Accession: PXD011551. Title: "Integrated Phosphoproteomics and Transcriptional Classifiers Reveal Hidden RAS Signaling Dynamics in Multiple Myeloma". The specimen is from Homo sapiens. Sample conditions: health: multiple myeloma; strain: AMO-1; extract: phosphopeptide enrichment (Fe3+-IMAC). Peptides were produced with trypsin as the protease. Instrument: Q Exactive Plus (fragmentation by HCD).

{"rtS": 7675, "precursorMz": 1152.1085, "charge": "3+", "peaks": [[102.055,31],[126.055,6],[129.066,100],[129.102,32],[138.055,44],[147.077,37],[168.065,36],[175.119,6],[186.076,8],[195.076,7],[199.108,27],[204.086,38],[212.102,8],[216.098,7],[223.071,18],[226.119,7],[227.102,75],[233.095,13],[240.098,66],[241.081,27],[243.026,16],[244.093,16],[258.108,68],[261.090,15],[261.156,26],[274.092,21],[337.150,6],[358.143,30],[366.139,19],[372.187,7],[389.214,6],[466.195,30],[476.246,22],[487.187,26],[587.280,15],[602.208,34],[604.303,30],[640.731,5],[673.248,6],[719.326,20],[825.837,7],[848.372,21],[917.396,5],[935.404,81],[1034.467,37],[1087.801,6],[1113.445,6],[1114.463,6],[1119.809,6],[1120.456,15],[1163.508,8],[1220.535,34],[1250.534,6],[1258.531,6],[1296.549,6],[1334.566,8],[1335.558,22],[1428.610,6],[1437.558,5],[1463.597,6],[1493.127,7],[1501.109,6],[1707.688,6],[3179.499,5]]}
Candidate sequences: {"EQPEMEDANS(ph)EKS(ph)INEENGEVSEDQSQNK": "almost certain, 99%"}
Modifications: phosphorylation on S10 and phosphorylation on S13
Molecular formula: C129H206N38O67P2S
Calculated mass: 3453.3076 Da
Intensity explained: 63%
Bond coverage: 12 of 28
Source protein: Serine/threonine-protein kinase PRP4 homolog (PRP4K, Q13523)
Protein's organism: Homo sapiens
Observed mass: 3453.304 Da
Order not fixed by the main ion series: E1-Q2, P3-E17, N28-K29
Annotation:
102.055	a1
129.102	y1-H2O
199.108	PE-CO internal
216.098	QS internal
226.119	QP internal
227.102	PE internal
233.095	EM-CO internal
240.098	b2-H2O
241.081	b2-NH3
244.093	NE internal
258.108	b2
261.090	EM internal
261.156	y2
337.150	b3-H2O
358.143	PEM internal
372.187	y3-NH3
389.214	y3
466.195	b4-H2O
476.246	y4
487.187	PEME internal
587.280	y5-NH3
602.208	PEMED internal
604.303	y5
673.248	PEMEDA internal
719.326	y6
848.372	y7
917.396	y8-H2O
935.404	y8
1034.467	y9
1163.508	y10
1220.535	y11
1334.566	y12